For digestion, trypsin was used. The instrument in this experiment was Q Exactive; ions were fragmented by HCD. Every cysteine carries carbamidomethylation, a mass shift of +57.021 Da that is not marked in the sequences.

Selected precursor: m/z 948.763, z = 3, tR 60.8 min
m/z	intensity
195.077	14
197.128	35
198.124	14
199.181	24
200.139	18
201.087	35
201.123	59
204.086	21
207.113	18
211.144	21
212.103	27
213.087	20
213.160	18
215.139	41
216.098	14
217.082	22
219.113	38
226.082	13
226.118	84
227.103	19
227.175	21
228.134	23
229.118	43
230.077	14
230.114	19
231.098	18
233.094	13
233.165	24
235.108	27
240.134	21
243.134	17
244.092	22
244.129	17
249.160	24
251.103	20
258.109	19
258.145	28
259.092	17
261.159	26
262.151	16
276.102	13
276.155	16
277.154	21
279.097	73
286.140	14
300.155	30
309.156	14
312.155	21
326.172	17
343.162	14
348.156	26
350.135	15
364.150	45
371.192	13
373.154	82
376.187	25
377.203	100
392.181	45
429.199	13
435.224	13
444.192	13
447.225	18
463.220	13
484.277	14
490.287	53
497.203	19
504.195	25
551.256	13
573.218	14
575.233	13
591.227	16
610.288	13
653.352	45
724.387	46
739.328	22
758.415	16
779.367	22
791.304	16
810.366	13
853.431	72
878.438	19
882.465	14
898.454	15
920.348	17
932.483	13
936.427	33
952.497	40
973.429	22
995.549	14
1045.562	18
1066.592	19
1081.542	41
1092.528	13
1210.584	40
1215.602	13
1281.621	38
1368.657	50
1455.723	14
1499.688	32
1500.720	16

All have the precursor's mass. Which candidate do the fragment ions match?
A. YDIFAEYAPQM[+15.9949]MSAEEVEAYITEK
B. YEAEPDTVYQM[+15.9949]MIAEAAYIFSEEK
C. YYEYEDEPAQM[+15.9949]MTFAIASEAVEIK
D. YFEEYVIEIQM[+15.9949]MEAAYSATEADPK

Result: A, YDIFAEYAPQM[+15.9949]MSAEEVEAYITEK.

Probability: 0.85
Competing matches: YDIFAEYAPQMM[+15.9949]SAEEVEAYITEK - 0.10
Fragment assignments (first sequence): 276.16 is y_2+, 377.20 is y_3+, 490.29 is y_4+, 653.35 is y_5+, 724.39 is y_6+, 853.43 is y_7+, 952.50 is y_8+, 1081.54 is y_9+, 1210.58 is y_10+, 1281.62 is y_11+, 1368.66 is y_12+, 1499.69 is y_13+, 936.43 is y_16++, 279.10 is b_2+, 392.18 is b_3+, 610.29 is b_5+, 739.33 is b_6+, 973.43 is b_8+, 258.15 is y_2-H2O+, 251.10 is a_2+, 300.16 is int(VEA), 348.16 is int(FAE), 364.15 is int(AEY), 373.15 is int(PQM[+15.9949]), 376.19 is int(DIF), 429.20 is int(AEEV), 444.19 is int(APQM[+15.9949]), 447.23 is int(DIFA), 463.22 is int(VEAY), 504.20 is int(PQM[+15.9949]M), 591.23 is int(PQM[+15.9949]MS)